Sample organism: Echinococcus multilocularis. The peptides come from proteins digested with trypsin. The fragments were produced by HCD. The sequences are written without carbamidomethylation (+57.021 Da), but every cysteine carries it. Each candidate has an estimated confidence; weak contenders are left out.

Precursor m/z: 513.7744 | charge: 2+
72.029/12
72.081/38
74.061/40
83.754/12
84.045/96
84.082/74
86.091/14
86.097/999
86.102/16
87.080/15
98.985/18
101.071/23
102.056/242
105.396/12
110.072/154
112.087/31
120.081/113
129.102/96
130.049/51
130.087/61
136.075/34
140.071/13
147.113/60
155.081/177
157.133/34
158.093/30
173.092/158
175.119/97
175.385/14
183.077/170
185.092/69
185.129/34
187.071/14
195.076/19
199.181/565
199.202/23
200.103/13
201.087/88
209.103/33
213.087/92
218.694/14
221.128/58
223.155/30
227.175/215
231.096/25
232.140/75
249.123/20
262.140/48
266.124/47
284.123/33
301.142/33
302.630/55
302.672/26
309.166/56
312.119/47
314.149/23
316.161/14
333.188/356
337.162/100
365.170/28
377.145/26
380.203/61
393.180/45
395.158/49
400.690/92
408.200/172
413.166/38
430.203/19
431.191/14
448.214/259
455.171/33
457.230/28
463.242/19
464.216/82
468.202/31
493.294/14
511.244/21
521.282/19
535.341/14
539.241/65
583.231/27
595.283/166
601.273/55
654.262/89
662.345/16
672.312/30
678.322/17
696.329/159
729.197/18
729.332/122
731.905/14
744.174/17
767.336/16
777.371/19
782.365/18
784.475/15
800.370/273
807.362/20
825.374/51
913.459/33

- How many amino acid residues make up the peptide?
  10 residues long.

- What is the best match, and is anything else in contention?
  LLAGAHAMDK
Estimated confidence: 99%

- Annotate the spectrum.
  m/z 84.082: imm(K-17)
m/z 86.097: imm(L/I)
m/z 110.072: imm(H)
m/z 129.102: y1-18
m/z 130.087: y1-17
m/z 147.113: y1
m/z 199.181: a2
m/z 200.103: internal AGA
m/z 227.175: b2
m/z 262.140: y2
m/z 266.124: internal GAH
m/z 301.142: y5(2+)
m/z 337.162: internal AGAH
m/z 365.170: y7(2+)
m/z 393.180: y3
m/z 400.690: y8(2+)
m/z 455.171: internal HAMD
m/z 457.230: y9(2+)
m/z 464.216: y4
m/z 601.273: y5
m/z 672.312: y6
m/z 729.332: y7
m/z 782.365: y8-18
m/z 800.370: y8
m/z 913.459: y9
Further peaks fit a co-eluting peptide: EAETFDTGR, 2+, precursor 513.23. Ions: y1 175.119, b2 201.087, y2 232.140, y3 333.188, y4 448.214, y5 595.283, y6 696.329, y7 825.374